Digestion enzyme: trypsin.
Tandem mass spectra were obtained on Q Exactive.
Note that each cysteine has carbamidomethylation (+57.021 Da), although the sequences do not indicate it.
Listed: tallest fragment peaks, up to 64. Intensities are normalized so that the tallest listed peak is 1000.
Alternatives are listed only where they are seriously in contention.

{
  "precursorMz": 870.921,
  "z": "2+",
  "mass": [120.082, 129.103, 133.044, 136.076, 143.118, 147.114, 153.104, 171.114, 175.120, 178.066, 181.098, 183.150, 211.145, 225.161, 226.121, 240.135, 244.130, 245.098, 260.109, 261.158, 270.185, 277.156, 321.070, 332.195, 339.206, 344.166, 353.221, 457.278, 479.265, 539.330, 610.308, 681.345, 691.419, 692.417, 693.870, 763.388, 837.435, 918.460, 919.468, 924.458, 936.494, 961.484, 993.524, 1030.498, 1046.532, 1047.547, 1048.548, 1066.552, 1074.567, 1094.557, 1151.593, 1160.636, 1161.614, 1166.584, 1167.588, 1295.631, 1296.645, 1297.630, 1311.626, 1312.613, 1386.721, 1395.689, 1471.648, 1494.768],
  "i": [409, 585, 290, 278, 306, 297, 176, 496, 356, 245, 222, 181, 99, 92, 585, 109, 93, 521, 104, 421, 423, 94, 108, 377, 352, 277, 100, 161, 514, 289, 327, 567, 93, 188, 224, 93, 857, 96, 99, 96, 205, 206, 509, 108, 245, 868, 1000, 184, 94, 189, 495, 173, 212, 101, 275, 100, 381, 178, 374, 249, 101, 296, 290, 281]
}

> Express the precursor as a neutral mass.
Subtract 1.00728 from the m/z and multiply the result by 2: 1739.827 Da.

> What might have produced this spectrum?
GLVCCGTGVGVAMFANK
Probability correct: 0.99

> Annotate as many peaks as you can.
y1+ (147.114), y2+ (261.158), y3+ (332.195), y4+ (479.265), y5+ (610.308), y6+ (681.345), y8+ (837.435), y9+ (936.494), y10+ (993.524), y12+ (1151.593), y13+ (1311.626), y14+ (1471.648), b2+ (171.114), b3+ (270.185), y1-H2O+ (129.103), y2-NH3+ (244.130), y7-NH3+ (763.388), y9-NH3+ (919.468), b2-H2O+ (153.104), a2+ (143.118), int. VC (260.109), int. CC (321.070), immonium F (120.082), immonium C(cam) (133.044)

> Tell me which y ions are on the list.
y1, y2, y3, y4, y5, y6, y8, y9, y10, y12, y13 and y14.

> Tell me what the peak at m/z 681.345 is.
The ion y6+ accounts for m/z 681.345: the last 6 residues (AMFANK), charge 1+.

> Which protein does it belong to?
DNA damage-repair/toleration protein DRT102 (DRT102, Q05212), residues 69 to 85 (not unique: other genes encoding it, 4).